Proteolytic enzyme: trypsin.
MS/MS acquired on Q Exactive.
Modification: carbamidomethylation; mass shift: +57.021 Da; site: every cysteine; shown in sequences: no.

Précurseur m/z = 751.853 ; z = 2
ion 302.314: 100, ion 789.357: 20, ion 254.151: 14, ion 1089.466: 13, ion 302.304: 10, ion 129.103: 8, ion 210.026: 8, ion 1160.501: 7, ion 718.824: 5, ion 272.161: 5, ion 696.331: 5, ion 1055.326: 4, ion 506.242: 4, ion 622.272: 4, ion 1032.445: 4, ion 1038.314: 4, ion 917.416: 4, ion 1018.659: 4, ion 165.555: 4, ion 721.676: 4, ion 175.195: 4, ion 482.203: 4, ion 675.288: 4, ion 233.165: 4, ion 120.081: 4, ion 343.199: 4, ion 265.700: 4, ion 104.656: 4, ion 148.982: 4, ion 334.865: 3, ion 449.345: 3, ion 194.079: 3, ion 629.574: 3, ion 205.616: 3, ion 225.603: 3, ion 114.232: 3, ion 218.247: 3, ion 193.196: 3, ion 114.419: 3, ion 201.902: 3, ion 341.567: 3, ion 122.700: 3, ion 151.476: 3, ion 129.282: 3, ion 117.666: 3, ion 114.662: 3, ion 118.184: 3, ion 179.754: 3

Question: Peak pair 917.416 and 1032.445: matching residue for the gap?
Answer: Gap of 115.029 observed, consistent with residue mass 115.027 for aspartate (D).

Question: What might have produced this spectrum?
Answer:
1. ATVAAGDQPADAEMR, high

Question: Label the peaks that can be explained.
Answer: y4 (506.24), y7 (789.36), y8 (917.42), y9 (1032.45), y10 (1089.47), y11 (1160.50), b3 (272.16), b4 (343.20), b3-H2O (254.15), b8-H2O (696.33)

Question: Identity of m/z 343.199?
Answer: The signal at m/z 343.199 corresponds to b4, namely the first 4 residues (ATVA), charge 1+.